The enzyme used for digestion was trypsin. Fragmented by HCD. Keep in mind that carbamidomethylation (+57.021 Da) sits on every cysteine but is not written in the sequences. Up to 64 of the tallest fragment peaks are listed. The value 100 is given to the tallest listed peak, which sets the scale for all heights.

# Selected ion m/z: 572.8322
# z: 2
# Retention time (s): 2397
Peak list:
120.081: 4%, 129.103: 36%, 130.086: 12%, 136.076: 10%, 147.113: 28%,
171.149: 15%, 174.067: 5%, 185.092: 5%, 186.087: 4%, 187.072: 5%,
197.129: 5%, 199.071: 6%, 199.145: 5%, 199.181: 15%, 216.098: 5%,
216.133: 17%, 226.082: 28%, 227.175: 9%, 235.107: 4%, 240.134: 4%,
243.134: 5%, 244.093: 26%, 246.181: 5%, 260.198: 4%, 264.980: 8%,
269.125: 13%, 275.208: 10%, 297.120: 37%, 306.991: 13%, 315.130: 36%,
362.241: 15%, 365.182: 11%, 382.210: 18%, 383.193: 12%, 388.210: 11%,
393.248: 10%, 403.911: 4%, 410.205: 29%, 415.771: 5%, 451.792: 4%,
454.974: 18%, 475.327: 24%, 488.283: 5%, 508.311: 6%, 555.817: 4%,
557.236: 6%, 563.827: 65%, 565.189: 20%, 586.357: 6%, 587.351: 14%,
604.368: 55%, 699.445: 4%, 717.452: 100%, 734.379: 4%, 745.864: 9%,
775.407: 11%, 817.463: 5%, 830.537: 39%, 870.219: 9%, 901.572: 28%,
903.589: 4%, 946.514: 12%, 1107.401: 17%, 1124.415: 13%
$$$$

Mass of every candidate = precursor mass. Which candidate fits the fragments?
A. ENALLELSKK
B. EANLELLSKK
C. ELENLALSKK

Select A (ENALLELSKK). How many b and y ions does each candidate match? 12 for A, 9 for B and 6 for C.

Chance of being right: 0.99
What each peak is: 129.103 y1-H2O, 130.086 y1-NH3, 147.113 y1, 186.087 internal NA, 199.181 internal LL-CO, 216.098 a2, 216.133 internal SK, 226.082 b2-H2O, 227.175 internal LL, 243.134 internal LE, 244.093 b2, 275.208 y2, 297.120 b3-H2O, 315.130 b3, 362.241 y3, 410.205 b4-H2O, 415.771 y7++, 475.327 y4, 508.311 y9++, 563.827 p-H2O++, 586.357 y5-H2O, 604.368 y5, 699.445 y6-H2O, 717.452 y6, 830.537 y7, 901.572 y8